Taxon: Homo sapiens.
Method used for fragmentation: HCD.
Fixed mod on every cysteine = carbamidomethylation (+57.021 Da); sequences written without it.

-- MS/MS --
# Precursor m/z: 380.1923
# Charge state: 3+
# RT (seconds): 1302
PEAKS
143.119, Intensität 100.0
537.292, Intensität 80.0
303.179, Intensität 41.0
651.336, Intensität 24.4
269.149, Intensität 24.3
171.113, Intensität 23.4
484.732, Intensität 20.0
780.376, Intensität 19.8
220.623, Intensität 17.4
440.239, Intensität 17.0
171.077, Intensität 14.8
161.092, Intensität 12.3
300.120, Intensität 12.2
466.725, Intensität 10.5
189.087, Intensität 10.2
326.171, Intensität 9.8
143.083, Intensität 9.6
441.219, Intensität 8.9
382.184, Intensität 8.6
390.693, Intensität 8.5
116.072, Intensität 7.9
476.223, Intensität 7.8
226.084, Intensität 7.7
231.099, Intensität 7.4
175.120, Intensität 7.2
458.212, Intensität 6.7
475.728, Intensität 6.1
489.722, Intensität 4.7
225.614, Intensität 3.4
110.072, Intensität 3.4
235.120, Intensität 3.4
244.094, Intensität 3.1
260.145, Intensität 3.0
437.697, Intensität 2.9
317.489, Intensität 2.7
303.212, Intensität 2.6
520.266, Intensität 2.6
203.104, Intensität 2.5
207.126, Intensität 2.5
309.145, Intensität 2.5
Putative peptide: GLSTENPHGAR
Est. probability: 0.99
PTMs: none
Formula: C46H75N17O17
Mass error: +2.1 ppm
Bond coverage: 8 of 10
Protein match: Tetratricopeptide repeat protein 4 (TTC4, O95801)
Species: Homo sapiens
Measured neutral mass: 1137.555 Da
Explained peaks: 175.120 (y(1)) | 303.179 (y(3)) | 440.239 (y(4)) | 220.623 (y(4)++) | 537.292 (y(5)) | 269.149 (y(5)++) | 651.336 (y(6)) | 326.171 (y(6)++) | 780.376 (y(7)) | 390.693 (y(7)++) | 441.219 (y(8)++) | 484.732 (y(9)++) | 171.113 (b(2)) | 520.266 (y(5)-NH3) | 475.728 (y(9)-H2O++) | 476.223 (y(9)-NH3++) | 143.119 (a(2)) | 161.092 (int ST-CO) | 171.077 (int ST-H2O) | 189.087 (int ST) | 203.104 (int TE-CO) | 207.126 (int PH-CO) | 226.084 (int EN-H2O) | 231.099 (int TE) | 235.120 (int PH) | 244.094 (int EN) | 110.072 (imm(H))